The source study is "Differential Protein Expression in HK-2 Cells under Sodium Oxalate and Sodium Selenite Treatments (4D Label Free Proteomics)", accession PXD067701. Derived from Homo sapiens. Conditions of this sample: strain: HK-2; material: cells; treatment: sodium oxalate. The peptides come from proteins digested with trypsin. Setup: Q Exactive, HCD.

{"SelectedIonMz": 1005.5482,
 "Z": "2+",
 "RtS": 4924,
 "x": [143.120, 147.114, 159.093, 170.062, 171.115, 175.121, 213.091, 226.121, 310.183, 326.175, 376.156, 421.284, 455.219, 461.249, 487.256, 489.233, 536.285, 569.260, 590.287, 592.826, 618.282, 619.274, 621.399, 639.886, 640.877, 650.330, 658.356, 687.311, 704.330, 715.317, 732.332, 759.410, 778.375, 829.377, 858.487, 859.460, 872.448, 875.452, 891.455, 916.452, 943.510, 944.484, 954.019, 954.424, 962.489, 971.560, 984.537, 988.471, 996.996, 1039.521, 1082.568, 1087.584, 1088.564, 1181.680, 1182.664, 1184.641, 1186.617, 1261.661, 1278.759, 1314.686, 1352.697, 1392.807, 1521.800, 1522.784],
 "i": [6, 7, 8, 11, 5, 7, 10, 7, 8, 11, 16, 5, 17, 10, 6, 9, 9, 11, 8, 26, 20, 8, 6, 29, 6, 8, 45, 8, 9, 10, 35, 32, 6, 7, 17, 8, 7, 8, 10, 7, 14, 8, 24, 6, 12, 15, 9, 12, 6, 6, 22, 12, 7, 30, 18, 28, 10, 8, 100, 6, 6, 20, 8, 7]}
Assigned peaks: {"147.114": "y1 +K", "658.356": "y6", "759.410": "y7 +T", "858.487": "y8 +V", "971.560": "y9 +L", "1181.680": "y11 +PL", "1278.759": "y12 +P", "639.886": "y12^2", "1392.807": "y13 +N", "1521.800": "y14 +E", "376.156": "b3 +YPD", "489.233": "b4 +L", "618.282": "b5 +E", "732.332": "b6 +N", "829.377": "b7 +P", "1039.521": "b9 +PL", "1352.697": "b12 +LVT", "590.287": "a5", "704.330": "a6", "213.091": "internal PD", "326.175": "internal PDL", "421.284": "internal PPLL", "455.219": "internal PDLE", "569.260": "internal PDLEN", "621.399": "internal PPLLVT"}
Shortlist:
  YPDLENPPLLVTPSQQAK (prob. 0.99)
PTMs: none | Molecular formula: C91H144N22O29 | Precursor error: +17.3 ppm | Share of listed intensity explained: 55% | Backbone bonds with an ion: 10 of 17 | Taxon: Homo sapiens | Measured neutral mass: 2009.082 Da | Termini: one end was not made by the enzyme